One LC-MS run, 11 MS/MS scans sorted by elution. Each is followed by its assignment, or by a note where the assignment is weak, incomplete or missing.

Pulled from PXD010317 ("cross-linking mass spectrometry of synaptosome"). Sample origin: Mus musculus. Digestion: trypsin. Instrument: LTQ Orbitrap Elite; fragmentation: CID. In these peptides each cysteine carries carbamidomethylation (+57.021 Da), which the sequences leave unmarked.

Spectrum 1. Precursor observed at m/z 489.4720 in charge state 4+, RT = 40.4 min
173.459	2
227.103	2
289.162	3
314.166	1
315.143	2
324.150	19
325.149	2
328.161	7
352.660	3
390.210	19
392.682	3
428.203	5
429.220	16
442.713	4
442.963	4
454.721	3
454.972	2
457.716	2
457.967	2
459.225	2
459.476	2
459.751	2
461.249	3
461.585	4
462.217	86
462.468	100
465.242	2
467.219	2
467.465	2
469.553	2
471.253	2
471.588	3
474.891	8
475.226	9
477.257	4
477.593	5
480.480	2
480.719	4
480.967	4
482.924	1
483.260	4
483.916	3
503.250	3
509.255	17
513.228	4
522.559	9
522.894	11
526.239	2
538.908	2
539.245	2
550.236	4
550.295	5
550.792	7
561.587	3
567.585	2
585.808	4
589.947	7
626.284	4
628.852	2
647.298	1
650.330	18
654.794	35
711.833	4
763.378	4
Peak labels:
289.16 y2
315.14 y5-H2O++
324.15 y5++
352.66 y6++
390.21 y3
522.56 b15+++
522.89 b15+++ isotope
550.24 y4
626.28 b12++
647.30 y5
654.79 b13++
Proposed peptide: SDDFKRDSVSGGGPCTNR
Confidence: probable, 90%
Alternatives: none in contention
Modifications: only the fixed ones; Matched intensity: 21%; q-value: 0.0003; Protein: Glutamate receptor ionotropic, NMDA 2B (Grin2b, Q01097); Species: Mus musculus

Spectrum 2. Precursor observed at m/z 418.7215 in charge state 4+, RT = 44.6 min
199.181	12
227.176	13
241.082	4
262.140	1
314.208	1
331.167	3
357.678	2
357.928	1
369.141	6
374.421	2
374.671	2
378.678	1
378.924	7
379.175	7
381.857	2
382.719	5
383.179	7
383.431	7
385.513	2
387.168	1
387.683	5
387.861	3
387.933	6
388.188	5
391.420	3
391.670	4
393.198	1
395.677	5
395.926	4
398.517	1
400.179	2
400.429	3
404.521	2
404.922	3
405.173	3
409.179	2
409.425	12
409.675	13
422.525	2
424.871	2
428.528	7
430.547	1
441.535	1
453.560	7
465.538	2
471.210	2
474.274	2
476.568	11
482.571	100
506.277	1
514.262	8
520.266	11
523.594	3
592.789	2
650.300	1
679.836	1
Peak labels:
199.18 a2
227.18 b2
262.14 y2
314.21 b3
331.17 y5++
388.19 y9+++
453.56 y11+++
482.57 y12+++
506.28 b9++
520.27 y13+++
679.84 y11++
Proposed peptide: LLSPVSREENREDK
Confidence: probable, 90%
Alternatives: none in contention
Modifications: none; Matched intensity: 47%; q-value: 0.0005; Protein: Liprin-alpha 4 (Ppfia4, B8QI36); Species: Mus musculus

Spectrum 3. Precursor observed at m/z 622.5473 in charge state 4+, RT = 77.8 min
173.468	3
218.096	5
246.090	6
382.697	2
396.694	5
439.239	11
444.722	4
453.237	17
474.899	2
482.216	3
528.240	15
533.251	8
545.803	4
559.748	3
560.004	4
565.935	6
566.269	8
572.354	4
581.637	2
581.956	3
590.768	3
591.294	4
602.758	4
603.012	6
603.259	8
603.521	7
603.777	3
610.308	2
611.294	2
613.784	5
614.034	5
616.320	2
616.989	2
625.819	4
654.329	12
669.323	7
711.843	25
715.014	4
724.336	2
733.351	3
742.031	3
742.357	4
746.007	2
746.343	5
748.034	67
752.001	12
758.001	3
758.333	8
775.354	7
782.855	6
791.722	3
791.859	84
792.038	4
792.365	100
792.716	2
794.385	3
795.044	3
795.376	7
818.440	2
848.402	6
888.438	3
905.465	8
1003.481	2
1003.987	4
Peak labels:
218.10 a2
246.09 b2
396.69 b7++
444.72 b8-NH3++
453.24 b8++
474.90 y13+++
482.22 b4
528.24 y14+++
533.25 b9++
545.80 y10++
565.94 y15+++
566.27 y15+++ isotope
590.77 b10++
625.82 y11++
654.33 y12++
669.32 y18+++
711.84 y13++
715.01 y19+++
748.03 y20+++
775.35 b7-NH3
782.86 y14-H2O++
791.86 y14++
792.37 y14++ isotope
848.40 y15++
888.44 b8-NH3
905.47 b8
1003.48 y18++
1003.99 y18++ isotope
Proposed peptide: NMVHPNVICDGCNGPVVGTRYK
Confidence: probable, 90%
Alternatives: none in contention
Modifications: only the fixed ones; Matched intensity: 74%; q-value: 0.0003; Protein: Sequestosome-1 (Sqstm1, Q64337); Species: Mus musculus

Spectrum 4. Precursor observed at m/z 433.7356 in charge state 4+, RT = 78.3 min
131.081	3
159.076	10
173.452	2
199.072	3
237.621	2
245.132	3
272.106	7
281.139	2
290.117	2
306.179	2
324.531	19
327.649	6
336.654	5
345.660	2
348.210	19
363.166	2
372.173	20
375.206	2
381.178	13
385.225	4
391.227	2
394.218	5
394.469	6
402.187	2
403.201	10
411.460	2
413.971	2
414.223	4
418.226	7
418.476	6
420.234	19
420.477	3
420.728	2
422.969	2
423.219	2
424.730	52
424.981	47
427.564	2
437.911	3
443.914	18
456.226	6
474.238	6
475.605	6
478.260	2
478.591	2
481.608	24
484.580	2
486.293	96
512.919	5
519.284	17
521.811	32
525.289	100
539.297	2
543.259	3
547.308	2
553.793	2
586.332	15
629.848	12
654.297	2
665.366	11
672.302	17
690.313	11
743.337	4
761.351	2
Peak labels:
131.08 a2
159.08 b2
245.13 int. MI
272.11 b3-H2O
290.12 b3
324.53 y8+++
348.21 y9+++
375.21 a4
391.23 y10+++
394.22 y14++++
394.47 y14++++ isotope
403.20 b4
420.23 y11+++
443.91 y12+++
456.23 b5-H2O
474.24 b5
481.61 y13+++
486.29 y8++
521.81 y9++
525.29 y14+++
543.26 b6-H2O
586.33 y10++
629.85 y11++
665.37 y12++
672.30 b7-H2O
690.31 b7
743.34 b8-H2O
761.35 b8
Proposed peptide: GTMIASEAPLLHHQVK
Confidence: probable, 90%
Alternatives: none in contention
Modifications: none; Matched intensity: 66%; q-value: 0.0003; Protein: Large ribosomal subunit protein uL24m (Mrpl24, Q9CQ06); Species: Mus musculus

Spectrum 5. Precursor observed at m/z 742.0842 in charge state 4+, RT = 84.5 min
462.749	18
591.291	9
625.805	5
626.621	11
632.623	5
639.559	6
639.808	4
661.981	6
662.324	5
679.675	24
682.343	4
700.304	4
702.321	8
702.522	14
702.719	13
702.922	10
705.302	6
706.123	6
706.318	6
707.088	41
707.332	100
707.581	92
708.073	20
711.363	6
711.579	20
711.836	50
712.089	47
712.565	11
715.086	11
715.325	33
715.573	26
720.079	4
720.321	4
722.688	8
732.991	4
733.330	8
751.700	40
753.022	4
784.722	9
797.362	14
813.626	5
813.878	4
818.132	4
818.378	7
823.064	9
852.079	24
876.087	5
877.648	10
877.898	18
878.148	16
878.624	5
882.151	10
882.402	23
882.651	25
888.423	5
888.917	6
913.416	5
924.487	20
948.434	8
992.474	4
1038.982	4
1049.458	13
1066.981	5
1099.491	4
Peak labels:
462.75 b8++
711.36 b6
924.49 b8
Proposed peptide: KHIM[+15.9949]GQNVADYMRYLMEEDEDAYK
Confidence: uncertain, 50%
Alternatives: KHIMGQNVADYMRYLM[+15.9949]EEDEDAYK (outside chance, 10%)
The peaks do not settle the modification site.

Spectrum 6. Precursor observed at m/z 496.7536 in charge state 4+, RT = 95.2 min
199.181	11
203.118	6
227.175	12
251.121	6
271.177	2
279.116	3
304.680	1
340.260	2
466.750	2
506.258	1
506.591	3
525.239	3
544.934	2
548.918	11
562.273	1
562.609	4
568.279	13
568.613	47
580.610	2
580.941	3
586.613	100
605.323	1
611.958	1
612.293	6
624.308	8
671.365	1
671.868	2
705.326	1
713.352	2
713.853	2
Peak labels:
199.18 a2
227.18 b2
340.26 b3
525.24 y13+++
548.92 y14+++
586.61 y15+++
624.31 y16+++
Proposed peptide: LLLAIMESRHDSENAER
Confidence: favoured, 80%
Alternatives: LLLALMESRHDSENAER (outside chance, 10%)
I/L variants: identical fragment masses.

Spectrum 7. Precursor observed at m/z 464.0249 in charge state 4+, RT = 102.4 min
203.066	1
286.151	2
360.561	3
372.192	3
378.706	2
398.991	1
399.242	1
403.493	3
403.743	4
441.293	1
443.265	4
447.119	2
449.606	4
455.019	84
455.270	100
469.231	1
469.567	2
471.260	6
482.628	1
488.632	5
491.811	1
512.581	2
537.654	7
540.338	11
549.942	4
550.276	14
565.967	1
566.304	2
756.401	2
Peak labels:
360.56 y10+++
372.19 b3-H2O
378.71 b6-H2O++
403.49 y14++++
403.74 y14++++ isotope
471.26 b4-H2O
488.63 y13+++
491.81 y9++
537.65 y14+++
540.34 y10++
756.40 b6-H2O
Proposed peptide: ELFVREPTGRLPALVR
Confidence: probable, 90%
Alternatives: none in contention
Modifications: none; Matched intensity: 17%; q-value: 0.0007; Protein: Myogenesis-regulating glycosidase (Myorg, Q69ZQ1); Species: Mus musculus

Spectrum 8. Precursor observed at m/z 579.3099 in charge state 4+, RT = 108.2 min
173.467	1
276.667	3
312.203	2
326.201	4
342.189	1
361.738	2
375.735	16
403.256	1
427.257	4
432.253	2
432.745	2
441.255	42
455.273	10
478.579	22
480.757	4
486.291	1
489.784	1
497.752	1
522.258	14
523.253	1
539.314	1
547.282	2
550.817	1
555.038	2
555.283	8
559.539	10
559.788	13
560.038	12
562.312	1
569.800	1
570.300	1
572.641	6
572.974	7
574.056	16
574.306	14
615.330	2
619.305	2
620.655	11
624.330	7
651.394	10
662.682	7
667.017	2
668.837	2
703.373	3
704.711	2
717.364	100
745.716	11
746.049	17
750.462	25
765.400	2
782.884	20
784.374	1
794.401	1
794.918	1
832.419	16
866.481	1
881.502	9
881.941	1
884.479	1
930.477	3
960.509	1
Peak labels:
276.67 b5++
326.20 b6++
342.19 b3
375.74 b7++
427.26 y4-NH3
432.25 b8-H2O++
432.75 b8-NH3++
441.26 b8++
455.27 b4
478.58 y12+++
489.78 b9++
522.26 y13+++
539.31 b10++
555.28 y14+++
619.31 y10++
620.66 y16+++
651.39 b6
668.84 y11++
717.36 y12++
750.46 b7
782.88 y13++
832.42 y14++
881.50 b8
930.48 y16++
Proposed peptide: RQGLPVVMPVFDRNTCSIPK
Confidence: probable, 90%
Alternatives: none in contention
Modifications: only the fixed ones; Matched intensity: 67%; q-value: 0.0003; Protein: High affinity cAMP-specific and IBMX-insensitive 3',5'-cyclic phosphodiesterase 8B (Pde8b, E9Q4S1); Species: Mus musculus

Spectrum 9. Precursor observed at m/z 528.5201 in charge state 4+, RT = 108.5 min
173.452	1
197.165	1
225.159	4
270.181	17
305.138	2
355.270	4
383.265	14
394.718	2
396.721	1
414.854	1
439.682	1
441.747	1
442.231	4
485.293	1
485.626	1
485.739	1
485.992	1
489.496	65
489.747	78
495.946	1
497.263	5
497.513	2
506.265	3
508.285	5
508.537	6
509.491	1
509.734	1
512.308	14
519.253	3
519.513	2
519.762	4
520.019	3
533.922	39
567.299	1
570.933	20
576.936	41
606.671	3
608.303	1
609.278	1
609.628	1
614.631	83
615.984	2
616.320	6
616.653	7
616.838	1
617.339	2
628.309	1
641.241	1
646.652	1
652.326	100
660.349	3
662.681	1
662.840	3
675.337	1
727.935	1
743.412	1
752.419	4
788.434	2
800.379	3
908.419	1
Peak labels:
270.18 b3
355.27 a4
383.27 b4
414.85 y11+++
439.68 y8++
489.50 y17++++
489.75 y17++++ isotope
512.31 b5
533.92 y14+++
576.94 y15+++
614.63 y16+++
652.33 y17+++
800.38 y14++
Proposed peptide: GVLLEPFIHQVGGHSSM[+15.9949]MR
Confidence: uncertain, 50%
Alternatives: GVLLEPFIHQVGGHSSMM[+15.9949]R (uncertain, 40%)
The peaks do not settle the modification site.
Protein: Inositol hexakisphosphate kinase 1 (Ip6k1, Q6PD10); Species: Mus musculus

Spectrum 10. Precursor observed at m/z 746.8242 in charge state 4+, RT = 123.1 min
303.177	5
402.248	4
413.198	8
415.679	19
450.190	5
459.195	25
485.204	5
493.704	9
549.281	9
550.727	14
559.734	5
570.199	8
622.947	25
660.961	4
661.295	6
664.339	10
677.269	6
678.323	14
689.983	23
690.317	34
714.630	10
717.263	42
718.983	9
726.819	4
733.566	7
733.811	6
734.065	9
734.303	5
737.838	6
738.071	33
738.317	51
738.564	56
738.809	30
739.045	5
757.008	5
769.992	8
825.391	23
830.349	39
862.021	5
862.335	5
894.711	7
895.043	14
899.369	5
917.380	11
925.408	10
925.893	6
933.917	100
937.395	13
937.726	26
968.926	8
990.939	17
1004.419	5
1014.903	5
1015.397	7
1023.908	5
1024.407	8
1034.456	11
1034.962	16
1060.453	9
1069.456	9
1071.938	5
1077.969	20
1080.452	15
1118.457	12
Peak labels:
303.18 y2
402.25 y3
413.20 y6++
415.68 b7++
450.19 b8-H2O++
459.20 b8++
493.70 b9-H2O++
549.28 y4
550.73 b10-H2O++
559.73 b10++
570.20 b5
622.95 y15+++
660.96 y16+++
661.30 y5-NH3
678.32 y5
717.26 b6
718.98 y18+++
825.39 y6
830.35 b7
894.71 b23+++
895.04 b23+++ isotope
899.37 b8-H2O
917.38 b8
925.41 y15-NH3++
933.92 y15++
937.40 b24+++
937.73 b24+++ isotope
990.94 y16++
1004.42 b9
1014.90 b18-H2O++
1015.40 b18-NH3++
1023.91 b18++
1024.41 b18++ isotope
1034.46 y17++
1034.96 y17++ isotope
1069.46 y18-NH3++
1071.94 b19-NH3++
1077.97 y18++
1080.45 b19++
1118.46 b10
Proposed peptide: HGMDEFISSNPCNFDHASLFEM[+15.9949]VQR
Confidence: secure, 99%
Alternatives: none in contention
Modifications: oxidation on M22; Matched intensity: 63%; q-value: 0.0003; Protein: Calcium-dependent secretion activator 1 (Cadps, Q80TJ1); Species: Mus musculus

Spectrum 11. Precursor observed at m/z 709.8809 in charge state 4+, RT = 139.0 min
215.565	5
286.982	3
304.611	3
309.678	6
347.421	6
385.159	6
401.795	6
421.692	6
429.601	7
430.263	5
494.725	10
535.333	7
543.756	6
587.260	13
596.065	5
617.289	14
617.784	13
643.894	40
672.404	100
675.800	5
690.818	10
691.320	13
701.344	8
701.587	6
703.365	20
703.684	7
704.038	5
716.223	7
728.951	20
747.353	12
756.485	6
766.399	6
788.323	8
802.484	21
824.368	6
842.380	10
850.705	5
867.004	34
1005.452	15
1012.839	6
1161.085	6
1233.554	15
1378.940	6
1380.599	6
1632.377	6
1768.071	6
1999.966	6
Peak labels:
421.69 b8++
429.60 y12+++
535.33 y15+++
543.76 b10-H2O++
587.26 b5
617.29 b11++
643.89 y12++
672.40 y13++
690.82 b12++
691.32 b12++ isotope
728.95 y14++
747.35 b13++
802.48 y15++
824.37 b8-H2O
842.38 b8
867.00 y16++
1005.45 b9
1233.55 b11
1380.60 b12
Proposed peptide: [-17.0265]-QRGDFPGTYVEFLGPVALARPGPRPR
Confidence: probable, 90%
Alternatives: none in contention
Modifications: cyclisation to pyroglutamate on the N-terminus; Matched intensity: 66%; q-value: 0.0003; Protein: Phosphatidylinositol 3-kinase regulatory subunit beta (Pik3r2, O08908); Species: Mus musculus